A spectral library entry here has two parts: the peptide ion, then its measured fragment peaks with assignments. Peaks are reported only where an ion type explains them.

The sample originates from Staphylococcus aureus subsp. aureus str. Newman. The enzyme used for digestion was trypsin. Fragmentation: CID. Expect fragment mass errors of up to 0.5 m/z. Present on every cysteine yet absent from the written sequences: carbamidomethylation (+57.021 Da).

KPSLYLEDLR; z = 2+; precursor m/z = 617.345
(209.16,2) "b2-NH3"
(226.18,3) "b2"
(271.24,3) "y2-NH3"
(288.20,65) "y2"
(403.25,2) "y3"
(426.39,2) "b4"
(532.33,3) "y4"
(553.29,15) "y9 2+"
(589.39,5) "b5"
(590.59,2) "b5 iso1"
(608.46,75) "prec-H2O 2+"
(645.39,7) "y5"
(808.52,13) "y6"
(809.56,2) "y6 iso1"
(921.56,6) "y7"
(928.56,13) "b8-H2O"
(946.55,100) "b8"
(947.52,14) "b8 iso1"
(1008.66,12) "y8"
(1009.61,2) "y8 iso1"
(1105.61,19) "y9"
(1106.60,4) "y9 iso1"
Match confidence: firm

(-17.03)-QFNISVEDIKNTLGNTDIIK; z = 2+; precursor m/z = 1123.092
(373.09,74) "b3 or y3"
(486.28,47) "b4"
(555.30,45) "b5-H2O"
(573.30,23) "b5"
(589.35,18) "y5"
(654.36,40) "b6-H2O"
(672.36,14) "b6"
(703.44,11) "y6"
(760.46,63) "y7"
(761.48,12) "y7 iso1"
(801.45,14) "b7"
(837.33,12) "y15 2+"
(873.59,24) "y8"
(880.77,43) "y16 2+"
(898.56,17) "b8-H2O"
(916.63,14) "b8"
(937.28,17) "y17 2+ or b17 2+"
(974.67,44) "y9"
(975.61,15) "y9 iso1"
(1011.61,18) "b9-H2O"
(1029.56,14) "b9"
(1088.74,97) "y10"
(1089.73,40) "y10 iso1"
(1199.70,18) "y11-NH3"
(1200.90,17) "y11-NH3 iso1"
(1216.67,80) "y11"
(1217.69,50) "y11 iso1"
(1271.81,16) "b11"
(1272.66,11) "b11 iso1"
(1312.85,20) "y12-NH3"
(1329.84,100) "y12"
(1330.95,56) "y12 iso1"
(1444.81,53) "y13"
(1445.87,31) "y13 iso1"
(1485.95,12) "b13"
(1555.83,13) "y14-H2O"
(1556.84,17) "y14-NH3"
(1573.98,67) "y14"
(1574.87,44) "y14 iso1"
(1656.91,16) "b15"
(1673.08,12) "y15"
(1742.97,13) "y16-NH3"
(1760.05,36) "y16"
(1761.08,26) "y16 iso1"
(1873.04,28) "y17 or b17"
Match confidence: firm

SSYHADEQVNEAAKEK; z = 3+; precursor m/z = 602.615
(404.27,10) "y3"
(457.21,12) "b4-H2O or y4-H2O"
(475.19,26) "b4"
(509.06,16) "y9 2+ or b9 2+"
(528.21,12) "b5-H2O"
(544.83,100) "y14 3+"
(546.34,60) "y5"
(547.44,15) "y5 iso1"
(573.15,43) "y10 2+"
(630.88,26) "b11 2+ or y11 2+"
(661.20,20) "b6"
(666.28,49) "b12 2+ or y12 2+"
(675.37,34) "y6"
(735.05,83) "y13 2+"
(766.03,9) "b14 2+"
(772.31,36) "b7-H2O"
(789.41,71) "y7"
(816.67,39) "y14 2+"
(830.63,16) "b15 2+"
(888.47,16) "y8"
(918.39,32) "b8"
(919.44,19) "b8 iso1"
(1017.50,21) "b9"
Match confidence: firm

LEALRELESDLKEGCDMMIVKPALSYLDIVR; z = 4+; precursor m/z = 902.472
(574.03,11) "y10 2+"
(809.76,11) "y14 2+"
(818.18,35) "y21 3+"
(825.57,11) "b7"
(865.60,18) "y7"
(866.75,9) "y7 iso1"
(875.14,7) "y15 2+"
(930.28,16) "b16 2+"
(954.60,15) "b8"
(955.66,8) "b8 iso1"
(978.80,9) "y8"
(995.54,7) "b17 2+"
(1041.46,19) "y18 2+ or b9"
(1049.56,15) "y9"
(1050.68,9) "y9 iso1"
(1105.76,19) "y19 2+"
(1117.56,15) "b19 2+"
(1146.71,100) "y10"
(1147.84,46) "y10 iso1"
(1156.65,31) "b10"
(1157.68,13) "b10 iso1"
(1167.40,43) "b20 2+"
(1231.14,13) "b21 2+"
(1269.85,26) "b11"
(1270.86,12) "b11 iso1"
(1274.93,17) "y11 or y22-H2O 2+"
Match confidence: firm